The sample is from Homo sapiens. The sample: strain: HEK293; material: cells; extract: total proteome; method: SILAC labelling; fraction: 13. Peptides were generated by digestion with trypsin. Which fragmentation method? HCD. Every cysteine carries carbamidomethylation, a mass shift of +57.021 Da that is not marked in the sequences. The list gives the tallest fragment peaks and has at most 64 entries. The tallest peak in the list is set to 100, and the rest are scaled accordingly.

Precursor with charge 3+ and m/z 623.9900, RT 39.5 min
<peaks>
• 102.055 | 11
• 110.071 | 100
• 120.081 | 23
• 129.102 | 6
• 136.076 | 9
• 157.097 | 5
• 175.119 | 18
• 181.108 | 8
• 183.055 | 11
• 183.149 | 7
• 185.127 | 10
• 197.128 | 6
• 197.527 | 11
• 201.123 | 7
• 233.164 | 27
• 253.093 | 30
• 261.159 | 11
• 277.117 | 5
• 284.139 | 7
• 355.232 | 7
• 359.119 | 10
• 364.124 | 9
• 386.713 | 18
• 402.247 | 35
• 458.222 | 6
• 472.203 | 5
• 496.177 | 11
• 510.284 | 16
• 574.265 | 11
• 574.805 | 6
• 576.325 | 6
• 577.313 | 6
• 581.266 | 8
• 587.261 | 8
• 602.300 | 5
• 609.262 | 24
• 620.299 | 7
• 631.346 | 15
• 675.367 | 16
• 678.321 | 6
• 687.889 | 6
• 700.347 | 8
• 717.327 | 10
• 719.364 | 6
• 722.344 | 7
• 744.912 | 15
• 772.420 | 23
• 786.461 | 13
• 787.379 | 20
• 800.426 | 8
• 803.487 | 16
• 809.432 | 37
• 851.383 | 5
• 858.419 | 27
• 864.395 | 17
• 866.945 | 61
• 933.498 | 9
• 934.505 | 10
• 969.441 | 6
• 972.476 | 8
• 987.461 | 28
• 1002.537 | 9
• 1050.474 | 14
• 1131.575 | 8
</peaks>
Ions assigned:
| m/z | ion |
|---|---|
| 102.055 | imm E |
| 110.071 | imm H |
| 136.076 | imm Y |
| 175.119 | y1 |
| 253.093 | b2 |
| 359.119 | internal-DEN |
| 364.124 | b3-H2O |
| 402.247 | y6++ |
| 472.203 | internal-DENI |
| 496.177 | b4 |
| 510.284 | y8++ |
| 574.805 | y9++ |
| 576.325 | y4-NH3 |
| 581.266 | a5 |
| 609.262 | b5 |
| 631.346 | y10++ |
| 687.889 | y11++ |
| 722.344 | b6 |
| 744.912 | y12++ |
| 786.461 | y6-NH3 |
| 800.426 | y13-H2O++ |
| 803.487 | y6 |
| 809.432 | y13++ |
| 851.383 | b7 |
| 866.945 | y14++ |
| 1002.537 | y8-NH3 |
| 1131.575 | y9-NH3 |
Shortlist:
1) HDENILESEPIVYRR (strong, 90%)
Modifications: none
Formula: C81H128N24O27
Precursor error: +5.4 ppm
Cleavages seen: 9 of 14
Protein's organism: Homo sapiens
Neutral mass: 1868.948 Da
Residues the ladder does not order: S8-E9, P10-R14